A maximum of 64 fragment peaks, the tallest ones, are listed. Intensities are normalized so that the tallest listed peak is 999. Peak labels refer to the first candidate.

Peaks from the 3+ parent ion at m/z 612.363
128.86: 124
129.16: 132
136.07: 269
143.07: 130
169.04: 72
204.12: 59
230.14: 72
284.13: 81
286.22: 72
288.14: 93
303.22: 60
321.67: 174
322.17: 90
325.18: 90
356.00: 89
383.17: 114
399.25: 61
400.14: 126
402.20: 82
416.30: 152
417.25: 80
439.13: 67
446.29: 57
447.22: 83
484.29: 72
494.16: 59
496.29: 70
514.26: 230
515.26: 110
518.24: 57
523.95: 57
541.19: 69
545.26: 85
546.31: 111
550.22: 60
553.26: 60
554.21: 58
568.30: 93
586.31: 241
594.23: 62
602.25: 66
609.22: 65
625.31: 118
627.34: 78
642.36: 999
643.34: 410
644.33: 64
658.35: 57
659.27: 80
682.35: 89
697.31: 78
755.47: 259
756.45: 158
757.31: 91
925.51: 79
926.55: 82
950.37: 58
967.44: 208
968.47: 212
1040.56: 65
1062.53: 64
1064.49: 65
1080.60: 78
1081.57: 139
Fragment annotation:
129.16: b2 or y1-H2O
230.14: b3
286.22: y2-NH3
303.22: y2
321.67: y5++
399.25: y3-NH3
416.30: y3
447.22: b9-NH3++ or b9-H2O++
484.29: b10++
545.26: y4
550.22: b6-H2O
568.30: b6
625.31: y5-NH3 or y11-H2O++
642.36: y5
643.34: y5 M+1
682.35: b7
755.47: y6
756.45: y6 M+1
925.51: y8
967.44: b10
1040.56: y9
1062.53: b11-H2O
1080.60: b11
Interpretation: GATKPINLDGIIPELRK
Match confidence: 99%
Runners-up: none
Mods: none
Formula: C82H143N23O24
Monoisotopic mass: 1834.0676 Da
Bond coverage: 11 of 16
Source protein: Uncharacterized protein (Tery_4593, Q10W05)
Position in protein: 276-292
Order not shown by the fragments: G1-T3, K4-I6, R16-K17

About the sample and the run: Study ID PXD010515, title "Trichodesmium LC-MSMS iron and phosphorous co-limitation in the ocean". The sample derives from Trichodesmium erythraeum IMS101. The enzyme used for digestion was trypsin. The instrument in this experiment was Orbitrap Fusion. Fragment tolerance: 0.5 m/z.